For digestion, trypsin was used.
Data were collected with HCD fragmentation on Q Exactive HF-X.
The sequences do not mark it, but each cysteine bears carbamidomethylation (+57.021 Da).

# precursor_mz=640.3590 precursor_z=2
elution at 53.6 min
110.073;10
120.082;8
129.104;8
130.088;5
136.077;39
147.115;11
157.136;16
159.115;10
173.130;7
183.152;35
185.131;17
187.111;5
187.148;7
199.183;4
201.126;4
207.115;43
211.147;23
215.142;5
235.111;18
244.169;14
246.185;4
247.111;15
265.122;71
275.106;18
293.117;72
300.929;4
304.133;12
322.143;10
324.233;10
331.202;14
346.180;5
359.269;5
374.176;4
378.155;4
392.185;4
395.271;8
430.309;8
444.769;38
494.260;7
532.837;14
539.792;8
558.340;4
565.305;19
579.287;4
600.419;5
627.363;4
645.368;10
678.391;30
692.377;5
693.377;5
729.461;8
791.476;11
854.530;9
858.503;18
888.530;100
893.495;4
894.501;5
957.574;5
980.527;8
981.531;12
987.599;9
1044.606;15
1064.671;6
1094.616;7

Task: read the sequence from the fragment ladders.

Since the precursor at m/z 640.3590 has charge 2+, its neutral mass is 1278.703 Da.

y ions in order from the C-terminus, measured from water plus a proton (19.018):
y1 147.115: +128.097 = K
y2 244.169: +97.054 = P
y3 331.202: +87.033 = S
y5 565.305: +234.103 = a gap that may be A + Y, or F + S, or H + P (this step gives no order)
y6 678.391: +113.086 = L/I
y7 791.476: +113.085 = L/I
y8 888.530: +97.054 = P
y9 987.599: +99.069 = V
From: last y ion; to: whole peptide (MH+); difference: 292.11 = a gap that may be E + Y (this step gives no order)

b ladder, read from the N-terminal end, beginning with a proton (1.007):
b2 293.117: +292.110 = a gap that may be E + Y (this step gives no order)
b3 392.185: +99.068 = V

Reading, N- to C-terminus: [gap 292.110]VPLL[gap 234.103]SPK (unresolved stretches are given as masses). I and L are not distinguished.

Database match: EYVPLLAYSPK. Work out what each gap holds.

EY weighs 292.106, for the gap of 292.110.
AY weighs 234.100, for the gap of 234.103.
The whole peptide comes to 1278.686 Da, against 1278.703 measured.

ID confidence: very strong
Fragment assignments: y1-H2O at 129.104, y1-NH3 at 130.088, immonium Y at 136.077, y1 at 147.115, int. LA-CO at 157.136, int. PL-CO at 183.152, int. LA at 185.131, int. PL at 211.147, y2 at 244.169, a2 at 265.122, b2-H2O at 275.106, b2 at 293.117, int. PLL at 324.233, y3 at 331.202, b3-H2O at 374.176, b3 at 392.185, int. PLLA at 395.271, y8²⁺ at 444.769, int. PLLAY at 558.340, y5 at 565.305, int. PLLAYS at 645.368, y6 at 678.391, y7 at 791.476, y8 at 888.530, y9 at 987.599
Apparently also in the isolation window: AYSVEEAVALVK (2+, m/z 639.86): b2 at 235.111, y2 at 246.185, b3 at 322.143, y3 at 359.269, y4 at 430.309, y6 at 600.419, y7 at 729.461, y8 at 858.503, y9 at 957.574, y10 at 1044.606